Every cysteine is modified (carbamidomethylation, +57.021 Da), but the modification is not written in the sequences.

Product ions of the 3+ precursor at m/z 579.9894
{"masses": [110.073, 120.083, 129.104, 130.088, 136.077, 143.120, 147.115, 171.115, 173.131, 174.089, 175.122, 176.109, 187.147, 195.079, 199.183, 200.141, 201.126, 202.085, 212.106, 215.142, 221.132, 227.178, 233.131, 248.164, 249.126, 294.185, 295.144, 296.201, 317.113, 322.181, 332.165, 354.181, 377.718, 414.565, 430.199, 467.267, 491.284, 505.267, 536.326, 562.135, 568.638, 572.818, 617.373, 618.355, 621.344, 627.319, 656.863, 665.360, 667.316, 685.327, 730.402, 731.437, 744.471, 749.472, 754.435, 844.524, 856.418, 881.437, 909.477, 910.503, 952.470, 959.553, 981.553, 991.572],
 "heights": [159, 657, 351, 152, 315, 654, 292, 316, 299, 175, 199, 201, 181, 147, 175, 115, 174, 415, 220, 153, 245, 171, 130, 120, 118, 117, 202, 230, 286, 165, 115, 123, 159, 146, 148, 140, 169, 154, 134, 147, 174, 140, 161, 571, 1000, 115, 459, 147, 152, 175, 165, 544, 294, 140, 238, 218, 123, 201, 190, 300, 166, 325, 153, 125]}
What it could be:
1. NPTIAPYAGVHEVTLR (firm, 99%)
Chemical formula: C78H124N22O23
Calculated mass: 1736.9210 Da
Precursor mass error: +14.6 ppm
Share of listed intensity explained: 26%
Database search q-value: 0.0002
Organism: Carnobacterium maltaromaticum
Order not shown by the fragments: N1-P2, T3-I4, A8-V10, E12-L15
Identified fragments:
imm(H) 110.073
imm(Y) 136.077
y1 175.122
b2-NH3 195.079
b2 212.106
b3-H2O 295.144
internal APY 332.165
y6^2+ 377.718
y9^2+ 491.284
y10^2+ 572.818
y5 617.373
y11^2+ 621.344
y12^2+ 656.863
y6 754.435
y9 981.553
Apparently also in the isolation window: NSDLILDAATK, charge 2, m/z 580.82; its peaks: y1 147.115, b2 202.085, y2 248.164, b3 317.113, b4 430.199, y5 505.267, y6 618.355, y7 731.437, y8 844.524, y9 959.553

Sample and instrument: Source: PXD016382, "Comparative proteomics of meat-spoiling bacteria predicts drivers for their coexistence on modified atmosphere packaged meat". Sample conditions: material: bacterial cells; medium: meat simulation medium; time: exponential growth phase. Digestion: trypsin. Spectra from Q Exactive HF-X, fragmentation method HCD.